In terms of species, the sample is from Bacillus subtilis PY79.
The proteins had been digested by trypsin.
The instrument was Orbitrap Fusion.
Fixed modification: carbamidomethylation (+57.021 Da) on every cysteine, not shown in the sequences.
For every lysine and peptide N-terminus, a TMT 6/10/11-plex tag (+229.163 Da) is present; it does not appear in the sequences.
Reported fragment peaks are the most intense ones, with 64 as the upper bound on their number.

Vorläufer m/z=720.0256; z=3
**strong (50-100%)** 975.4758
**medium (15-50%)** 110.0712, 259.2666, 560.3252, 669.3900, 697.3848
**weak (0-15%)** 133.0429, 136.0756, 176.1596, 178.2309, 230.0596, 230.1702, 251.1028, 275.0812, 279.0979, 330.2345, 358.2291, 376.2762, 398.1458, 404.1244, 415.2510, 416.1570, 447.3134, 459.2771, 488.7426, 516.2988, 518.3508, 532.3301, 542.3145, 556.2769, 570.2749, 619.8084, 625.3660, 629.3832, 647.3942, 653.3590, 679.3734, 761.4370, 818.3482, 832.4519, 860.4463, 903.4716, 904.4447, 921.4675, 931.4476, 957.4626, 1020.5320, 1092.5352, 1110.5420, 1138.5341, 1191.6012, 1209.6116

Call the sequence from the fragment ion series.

The neutral mass calculated from the precursor m/z 720.0256 and charge 3+ is 2157.055 Da.

y-ion series, C-terminus onward, starting at 19.018 (water plus a proton):
y1 376.2762: +357.2584 = K(+229.16)
y2 447.3134: +71.0372 = A
y3 518.3508: +71.0374 = A
y4 647.3942: +129.0434 = E
y5 761.4370: +114.0428 = N
y6 921.4675: +160.0305 = C(+57.02)
y7 1020.5320: +99.0645 = V
Beyond the last y ion, up to the whole peptide (MH+): 1137.53 = a gap, not read here

b ions: N-terminus first, starting mass one proton (1.007):
b ion 358.2291: +357.2218 = a gap that could be Q, or A + G, after taking off the terminal +229.16
b ion 459.2771: +101.0480 = T
b ion 560.3252: +101.0481 = T
b ion 697.3848: +137.0596 = H
b ion 860.4463: +163.0615 = Y
b ion 975.4758: +115.0295 = D
b ion 1138.5341: +163.0583 = Y

Putting the steps together: [357.2218]TTHYDYVCNEAAK. This is not a full sequence.

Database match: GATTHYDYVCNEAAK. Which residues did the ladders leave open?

357.2218: [+229.1629]-GA, 357.222 by calculation
Whole peptide: calculated 2157.057 Da, measured 2157.055.

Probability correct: 99%
What each peak is:
ion	m/z
immonium H	110.07
immonium C(cam)	133.04
immonium Y	136.08
tag ion	230.17
YD-28 internal	251.10
CN internal	275.08
YD internal	279.10
a2	330.23
b2	358.23
y1	376.28
CNE internal	404.12
HYD internal	416.16
y2	447.31
b3	459.28
y3	518.35
a4	532.33
b4-18	542.31
b4	560.33
y4-18	629.38
y4	647.39
a5	669.39
b5-18	679.37
b5	697.38
y5	761.44
a6	832.45
b6	860.45
y6-17	904.44
y6	921.47
b7-18	957.46
b7	975.48
y7	1020.53
a8	1110.54
b8	1138.53